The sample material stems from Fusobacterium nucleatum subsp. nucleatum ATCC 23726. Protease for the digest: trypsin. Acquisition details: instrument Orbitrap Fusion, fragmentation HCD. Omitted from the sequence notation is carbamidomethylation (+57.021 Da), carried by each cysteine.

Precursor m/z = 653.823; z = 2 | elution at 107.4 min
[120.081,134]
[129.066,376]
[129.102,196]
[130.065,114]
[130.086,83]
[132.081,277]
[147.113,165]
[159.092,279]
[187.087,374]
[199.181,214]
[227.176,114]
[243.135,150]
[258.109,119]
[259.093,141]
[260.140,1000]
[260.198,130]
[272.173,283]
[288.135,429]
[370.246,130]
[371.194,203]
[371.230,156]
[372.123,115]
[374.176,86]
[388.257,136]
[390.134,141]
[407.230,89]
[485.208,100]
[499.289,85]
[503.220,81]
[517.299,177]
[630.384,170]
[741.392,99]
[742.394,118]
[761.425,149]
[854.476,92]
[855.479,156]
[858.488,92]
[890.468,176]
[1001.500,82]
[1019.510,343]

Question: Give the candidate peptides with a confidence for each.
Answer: TWEEMLEQIK
Confidence: 0.99
Other possibilities: none

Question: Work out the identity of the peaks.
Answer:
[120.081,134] [?]
[129.066,376] [?]
[129.102,196] [y1-H2O]
[130.065,114] [?]
[130.086,83] [y1-NH3]
[132.081,277] [?]
[147.113,165] [y1]
[159.092,279] [imm(W)]
[187.087,374] [?]
[199.181,214] [?]
[227.176,114] [?]
[243.135,150] [internal LE]
[258.109,119] [internal EQ]
[259.093,141] [internal EE]
[260.140,1000] [a2]
[260.198,130] [y2]
[272.173,283] [?]
[288.135,429] [b2]
[370.246,130] [y3-H2O]
[371.194,203] [internal LEQ]
[371.230,156] [y3-NH3]
[372.123,115] [internal EEM-H2O]
[374.176,86] [internal EML]
[388.257,136] [y3]
[390.134,141] [internal EEM]
[407.230,89] [?]
[485.208,100] [?]
[499.289,85] [y4-H2O]
[503.220,81] [internal EEML]
[517.299,177] [y4]
[630.384,170] [y5]
[741.392,99] [?]
[742.394,118] [?]
[761.425,149] [y6]
[854.476,92] [?]
[855.479,156] [?]
[858.488,92] [?]
[890.468,176] [y7]
[1001.500,82] [y8-H2O]
[1019.510,343] [y8]

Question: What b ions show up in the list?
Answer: b2.

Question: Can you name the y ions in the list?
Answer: y1, y2, y3, y4, y5, y6, y7 and y8.

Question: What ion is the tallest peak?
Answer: m/z 260.140 is due to a2, that is, the first 2 residues (TW), charge 1+, minus CO.

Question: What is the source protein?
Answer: AAA-ATPase-like domain-containing protein (HMPREF0397_0320, D5RAT5), residues 103 to 112.